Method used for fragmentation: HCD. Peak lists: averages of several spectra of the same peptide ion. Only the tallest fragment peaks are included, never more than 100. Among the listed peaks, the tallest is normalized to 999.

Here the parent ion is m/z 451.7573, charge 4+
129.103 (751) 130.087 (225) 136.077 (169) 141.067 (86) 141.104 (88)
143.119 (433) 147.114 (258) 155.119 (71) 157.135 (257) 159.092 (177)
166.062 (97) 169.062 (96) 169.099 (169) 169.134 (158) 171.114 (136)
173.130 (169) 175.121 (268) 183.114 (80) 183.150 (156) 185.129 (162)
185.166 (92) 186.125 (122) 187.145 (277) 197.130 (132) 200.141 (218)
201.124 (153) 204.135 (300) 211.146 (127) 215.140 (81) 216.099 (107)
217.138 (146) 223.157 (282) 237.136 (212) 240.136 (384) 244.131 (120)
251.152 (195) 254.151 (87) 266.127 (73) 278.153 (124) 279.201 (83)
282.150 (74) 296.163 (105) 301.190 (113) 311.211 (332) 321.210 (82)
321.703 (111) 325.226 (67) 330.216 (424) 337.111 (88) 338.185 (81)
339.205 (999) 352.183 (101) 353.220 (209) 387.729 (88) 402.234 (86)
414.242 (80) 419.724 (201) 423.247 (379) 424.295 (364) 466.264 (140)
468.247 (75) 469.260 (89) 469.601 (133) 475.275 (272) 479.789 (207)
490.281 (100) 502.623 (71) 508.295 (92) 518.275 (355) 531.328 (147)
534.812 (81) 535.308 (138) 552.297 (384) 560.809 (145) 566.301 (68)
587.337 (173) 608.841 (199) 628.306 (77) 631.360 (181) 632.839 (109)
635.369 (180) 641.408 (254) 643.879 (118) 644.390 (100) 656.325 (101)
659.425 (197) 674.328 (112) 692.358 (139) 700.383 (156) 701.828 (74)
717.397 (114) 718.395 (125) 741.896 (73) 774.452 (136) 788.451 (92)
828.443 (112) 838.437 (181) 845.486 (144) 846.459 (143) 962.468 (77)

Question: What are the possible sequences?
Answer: E[Glu->pyro-Glu]GLVHISQIADKRVEK
Confidence: 99%

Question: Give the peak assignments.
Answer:
| m/z | ion |
|---|---|
| 147.114 | y1 |
| 531.328 | y4 |
| 659.425 | y5 |
| 330.216 | y5^2 |
| 774.452 | y6 |
| 387.729 | y6^2 |
| 845.486 | y7 |
| 423.247 | y7^2 |
| 479.789 | y8^2 |
| 587.337 | y10^2 |
| 643.879 | y11^2 |
| 475.275 | y12^3 |
| 508.295 | y13^3 |
| 169.062 | b2 |
| 282.150 | b3 |
| 518.275 | b5 |
| 631.360 | b6 |
| 718.395 | b7 |
| 846.459 | b8 |
| 129.103 | y1-18 |
| 130.087 | y1-17 |
| 641.408 | y5-18 |
| 321.210 | y5-18^2 |
| 321.703 | y5-17^2 |
| 414.242 | y7-18^2 |
| 534.812 | y9-18^2 |
| 535.308 | y9-17^2 |
| 635.369 | y11-17^2 |
| 700.383 | b7-18 |
| 828.443 | b8-18 |
| 141.067 | a2 |
| 254.151 | a3 |
| 490.281 | a5 |
| 338.185 | internal-HIS |
| 644.390 | y11^2 M+1 |

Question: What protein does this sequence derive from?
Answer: Polyribonucleotide nucleotidyltransferase (pnp, P05055), residues 646 to 661.